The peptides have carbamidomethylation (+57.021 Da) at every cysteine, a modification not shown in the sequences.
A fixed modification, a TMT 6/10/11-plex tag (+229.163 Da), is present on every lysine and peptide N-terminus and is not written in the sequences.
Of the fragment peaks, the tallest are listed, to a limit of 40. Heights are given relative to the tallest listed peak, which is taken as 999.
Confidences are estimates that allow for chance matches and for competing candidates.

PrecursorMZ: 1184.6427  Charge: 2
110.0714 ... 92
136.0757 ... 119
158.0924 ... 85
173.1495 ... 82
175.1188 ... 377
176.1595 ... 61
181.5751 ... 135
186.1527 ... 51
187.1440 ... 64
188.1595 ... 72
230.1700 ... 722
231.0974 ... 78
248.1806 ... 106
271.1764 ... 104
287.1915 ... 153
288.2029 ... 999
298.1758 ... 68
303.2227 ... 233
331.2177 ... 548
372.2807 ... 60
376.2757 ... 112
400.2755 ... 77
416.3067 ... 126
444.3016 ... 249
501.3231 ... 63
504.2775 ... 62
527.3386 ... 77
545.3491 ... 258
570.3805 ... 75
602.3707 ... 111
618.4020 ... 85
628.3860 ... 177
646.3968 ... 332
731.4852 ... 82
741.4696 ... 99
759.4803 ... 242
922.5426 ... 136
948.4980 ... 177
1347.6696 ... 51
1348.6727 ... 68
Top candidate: TITTLYVGGLGDTITETDLR
Match probability: 99%
Next best: n/a
Mods: only the fixed ones
Elemental formula: C101[13C]4H175N24[15N]O36
Monoisotopic mass: 2367.2736 Da
Error: -1.2 ppm
Explained intensity: 80%
Bonds covered: 11 of 19
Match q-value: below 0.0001
Order not shown by the fragments: G8-D12, T13-E16, T17-D18
Assignments: y1 (175.1188), y2 (288.2029), y4 (504.2775), y8 (948.4980), y13 (1347.6696), b1 (331.2177), b2 (444.3016), b3 (545.3491), b4 (646.3968), b5 (759.4803), b6 (922.5426), y1-17 (158.0924), y2-17 (271.1764), b3-18 (527.3386), b4-18 (628.3860), b5-18 (741.4696), a1 (303.2227), a2 (416.3067), a4 (618.4020), a5 (731.4852), internal TE (231.0974), imm Y (136.0757), whole tag (230.1700), y13 isotope (1348.6727)

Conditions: The sample was taken from Mus musculus. Conditions of this sample: strain: C57BL/6J background; material: hippocampus; time: postnatal day 20; extract: total proteome (phospho-enrichment flow-through), high-pH reversed-phase fraction; tmt mix: 5 control and 5 Ndr1/2 double knockout hippocampi; fraction: high-pH fraction 4. Enzyme: trypsin. The instrument in this experiment was Orbitrap Eclipse; ions were fragmented by HCD.